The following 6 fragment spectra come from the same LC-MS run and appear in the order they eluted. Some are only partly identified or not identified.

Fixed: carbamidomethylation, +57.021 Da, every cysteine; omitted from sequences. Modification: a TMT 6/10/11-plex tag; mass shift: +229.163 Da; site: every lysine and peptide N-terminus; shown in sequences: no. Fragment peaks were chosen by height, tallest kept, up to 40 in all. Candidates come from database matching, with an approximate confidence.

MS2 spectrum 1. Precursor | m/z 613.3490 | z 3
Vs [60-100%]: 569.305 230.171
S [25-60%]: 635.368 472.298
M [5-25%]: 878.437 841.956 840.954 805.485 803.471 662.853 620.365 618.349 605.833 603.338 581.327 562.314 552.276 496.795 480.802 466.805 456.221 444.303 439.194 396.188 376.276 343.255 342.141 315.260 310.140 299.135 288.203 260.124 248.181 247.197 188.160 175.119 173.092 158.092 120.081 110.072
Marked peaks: y1 = 175.12 | y4 = 456.22 | y5 = 569.31 | y8 = 878.44 | y9++ = 618.35 | b1 = 343.26 | b2 = 472.30 | b3 = 603.34 | b4++ = 480.80 | b7++ = 635.37 | y1-NH3 = 158.09 | y3-NH3 = 342.14 | y4-NH3 = 439.19 | y5-NH3 = 552.28 | a1 = 315.26 | a2 = 444.30 | internal PPD = 310.14 | tag ion = 230.17
Leading candidate: LEMKPPDIPD[-18.0106]SR
How sure: 0.65
Next best: LEMKPPDIPDS[-18.0106]R - 0.20
Taxon: Mus musculus

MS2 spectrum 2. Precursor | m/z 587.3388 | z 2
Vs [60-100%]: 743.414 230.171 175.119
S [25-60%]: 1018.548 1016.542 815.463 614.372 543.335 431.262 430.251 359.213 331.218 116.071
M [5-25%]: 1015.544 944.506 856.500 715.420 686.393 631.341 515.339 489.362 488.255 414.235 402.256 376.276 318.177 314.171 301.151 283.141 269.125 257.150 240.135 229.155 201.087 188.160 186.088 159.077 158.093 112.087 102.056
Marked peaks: y1 = 175.12 | y2 = 318.18 | y3 = 431.26 | y5 = 631.34 | y7 = 815.46 | b1 = 359.21 | b2 = 430.25 | b3 = 543.34 | b4 = 614.37 | b5 = 743.41 | b6 = 856.50 | y1-NH3 = 158.09 | y2-NH3 = 301.15 | y3-NH3 = 414.24 | a1 = 331.22 | a2 = 402.26 | a3 = 515.34 | a5 = 715.42 | internal AE = 201.09 | internal LE[+14.0157]-CO = 229.16 | internal LE[+14.0157] = 257.15 | internal IAE = 314.17 | imm E = 102.06 | imm R-NH3 = 112.09 | tag ion = 230.17
Leading candidate: EAIAELE[+14.0157]R
How sure: 0.90
Next best: n/a
Taxon: Mus musculus

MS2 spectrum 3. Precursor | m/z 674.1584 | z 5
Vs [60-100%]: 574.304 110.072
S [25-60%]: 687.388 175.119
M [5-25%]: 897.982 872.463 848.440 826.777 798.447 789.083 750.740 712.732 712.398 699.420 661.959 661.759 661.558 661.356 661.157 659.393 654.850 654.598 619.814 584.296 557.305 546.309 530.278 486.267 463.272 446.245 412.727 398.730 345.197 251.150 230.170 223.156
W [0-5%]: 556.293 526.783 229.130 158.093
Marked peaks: y1 = 175.12 | y20+++ = 848.44 | b1 = 345.20 | b2 = 446.25 | b3 = 574.30 | b4 = 687.39 | b5++ = 412.73 | b7++ = 526.78 | b8++ = 584.30 | b9++ = 619.81 | y1-NH3 = 158.09 | y4-CH4SO = 486.27 | y5-CH4SO = 557.31 | b3-H2O = 556.29 | a3 = 546.31 | a4 = 659.39 | parent-CH4SO^5 = 661.36 | internal LH-CO = 223.16 | internal LH = 251.15 | imm H = 110.07 | tag ion = 230.17 | parent-CH4SO^5 iso1 = 661.56 | parent-CH4SO^5 iso2 = 661.76 | parent-CH4SO^5 iso3 = 661.96
Leading candidate: DTQLHLDDALRGQDDLKEQ[-17.0265]LAM[+15.9949]VER
How sure: 0.20
Next best: DTQLHLDDALRGQ[-17.0265]DDLKEQLAM[+15.9949]VER - 0.15

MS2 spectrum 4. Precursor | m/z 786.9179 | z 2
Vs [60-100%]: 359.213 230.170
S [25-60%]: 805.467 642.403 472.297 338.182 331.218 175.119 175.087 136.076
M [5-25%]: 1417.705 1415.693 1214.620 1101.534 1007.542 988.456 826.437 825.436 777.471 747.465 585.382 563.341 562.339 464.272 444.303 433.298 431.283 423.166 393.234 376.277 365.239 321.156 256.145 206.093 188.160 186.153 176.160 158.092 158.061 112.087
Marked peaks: y1 = 175.12 | y2 = 338.18 | y7 = 988.46 | y8 = 1101.53 | y9 = 1214.62 | b1 = 359.21 | b2 = 472.30 | b3 = 585.38 | b4 = 642.40 | b5 = 805.47 | b6 = 1007.54 | y1-NH3 = 158.09 | y2-NH3 = 321.16 | a1 = 331.22 | a2 = 444.30 | a5 = 777.47 | internal GYW[+15.9949] = 423.17 | imm R-NH3 = 112.09 | imm Y = 136.08 | tag ion = 230.17
Leading candidate: EILGYW[+15.9949]VEYR
How sure: 0.90
Next best: n/a
Taxon: Mus musculus

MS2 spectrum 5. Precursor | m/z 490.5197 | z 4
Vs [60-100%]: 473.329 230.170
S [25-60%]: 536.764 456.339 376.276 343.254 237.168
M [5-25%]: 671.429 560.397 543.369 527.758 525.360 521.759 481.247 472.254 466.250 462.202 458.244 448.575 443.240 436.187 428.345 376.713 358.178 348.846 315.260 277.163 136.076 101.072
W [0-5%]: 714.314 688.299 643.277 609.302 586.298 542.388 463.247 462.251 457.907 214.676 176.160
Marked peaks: y1 = 376.28 | y2 = 473.33 | y2++ = 237.17 | y8++ = 609.30 | b1 = 343.25 | b2 = 456.34 | b3 = 543.37 | b4 = 671.43 | b3-H2O = 525.36 | a1 = 315.26 | a2 = 428.35 | imm Q = 101.07 | imm Y = 136.08 | tag ion = 230.17
Leading candidate: LISQAYEVLSDPK, carrying a calcium ion in place of two protons (+37.947 Da) at an undetermined site
How sure: 0.90
Next best: n/a
Taxon: Mus musculus

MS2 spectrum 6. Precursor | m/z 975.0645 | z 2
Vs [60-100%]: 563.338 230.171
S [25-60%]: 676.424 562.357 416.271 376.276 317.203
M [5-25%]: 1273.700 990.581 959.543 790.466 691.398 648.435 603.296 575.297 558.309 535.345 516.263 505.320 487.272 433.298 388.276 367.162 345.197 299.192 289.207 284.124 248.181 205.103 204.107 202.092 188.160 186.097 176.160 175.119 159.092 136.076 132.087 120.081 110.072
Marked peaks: y1 = 376.28 | y2 = 562.36 | y3 = 691.40 | y4 = 790.47 | y6 = 990.58 | y9 = 1273.70 | b1 = 317.20 | b2 = 416.27 | b3 = 563.34 | b4 = 676.42 | b7 = 959.54 | a1 = 289.21 | a2 = 388.28 | a3 = 535.35 | internal PAD = 284.12 | imm F = 120.08 | imm W = 159.09 | tag ion = 230.17
Leading candidate: SVFLPADTVVEWK
How sure: 0.99
Next best: n/a
Taxon: Mus musculus

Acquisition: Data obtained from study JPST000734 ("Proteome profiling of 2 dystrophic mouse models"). The analysed material came from Mus musculus. Conditions of this sample: strain: C57BL/6 background; material: tibialis anterior muscle; health: mixed: healthy and Duchenne muscular dystrophy models; time: 16 weeks of age; multiplexed genotypes: wild type, mdx, mdx52 (3 mice each); fraction: IEF fraction 45. The peptides result from digestion with trypsin. Recorded with HCD fragmentation (instrument: Q Exactive).